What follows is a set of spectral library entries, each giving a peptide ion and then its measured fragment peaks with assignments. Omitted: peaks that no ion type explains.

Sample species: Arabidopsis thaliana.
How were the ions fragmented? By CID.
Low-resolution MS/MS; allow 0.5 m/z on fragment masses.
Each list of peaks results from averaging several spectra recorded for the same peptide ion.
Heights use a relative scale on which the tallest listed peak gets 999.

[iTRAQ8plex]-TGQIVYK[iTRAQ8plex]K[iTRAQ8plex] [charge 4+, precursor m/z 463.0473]
352.83 | 268 "b(4)++"; 402.26 | 393 "b(5)++"; 442.27 | 414 "y(2)++"; 445.28 | 56 "b(2)-H2O"; 451.34 | 503 "y(1)";
452.32 | 96 "y(1) 13C"; 484.05 | 149 "b(6)++"; 523.82 | 999 "y(3)++"; 573.44 | 667 "y(4)++"; 591.19 | 220 "b(3)";
630.12 | 123 "y(5)++"; 704.51 | 240 "b(4)"; 705.55 | 63 "b(4) 13C"; 803.58 | 107 "b(5)"
Posterior probability: 0.99